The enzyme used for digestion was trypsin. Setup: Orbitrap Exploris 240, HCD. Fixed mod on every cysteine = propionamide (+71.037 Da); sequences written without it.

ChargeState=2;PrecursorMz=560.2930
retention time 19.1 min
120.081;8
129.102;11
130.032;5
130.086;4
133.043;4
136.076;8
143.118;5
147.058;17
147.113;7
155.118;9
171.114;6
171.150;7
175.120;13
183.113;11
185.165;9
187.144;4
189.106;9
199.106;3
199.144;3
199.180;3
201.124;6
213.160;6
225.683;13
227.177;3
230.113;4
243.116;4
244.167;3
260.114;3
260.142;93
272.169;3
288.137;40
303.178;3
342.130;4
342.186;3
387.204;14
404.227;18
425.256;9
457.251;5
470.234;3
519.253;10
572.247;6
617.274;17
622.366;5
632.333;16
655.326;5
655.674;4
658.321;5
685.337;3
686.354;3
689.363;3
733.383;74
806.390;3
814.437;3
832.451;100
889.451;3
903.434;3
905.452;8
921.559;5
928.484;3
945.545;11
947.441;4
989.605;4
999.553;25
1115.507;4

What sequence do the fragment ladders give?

Precursor neutral mass is 1118.571 Da (m/z 560.2930, charge state 2+).

y ladder (C-terminus first), start = water + proton (19.018):
y1 175.120: +156.102 = R
y2 303.178: +128.058 = Q
y3 404.227: +101.049 = T
y4 519.253: +115.026 = D
y5 632.333: +113.080 = L/I
y6 733.383: +101.050 = T
y7 832.451: +99.068 = V
y8 945.545: +113.094 = L/I
Gap from the last y ion to MH+: 174.03 = C(+71.04)

With a proton (1.007) as the starting point, the b ladder from the N-terminus reads:
b2 288.137: +287.130 = a mass that would fit C(+71.04) + L/I, or M + R, or T + W
b3 387.204: +99.067 = V

Matched peptide: CLVTLDTQR. Calculated mass: 1118.575 Da. Telling L from I takes more than these masses.

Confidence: 0.99
Annotation:
* 147.058 = a_1
* 175.120 = y_1
* 183.113 = int. VT-H2O
* 185.165 = int. LV-CO
* 201.124 = int. VT
* 213.160 = int. LV
* 230.113 = int. TQ
* 260.142 = a_2
* 288.137 = b_2
* 303.178 = y_2
* 387.204 = b_3
* 404.227 = y_3
* 470.234 = b_4-H2O
* 519.253 = y_4
* 632.333 = y_5
* 733.383 = y_6
* 814.437 = y_7-H2O
* 832.451 = y_7
* 945.545 = y_8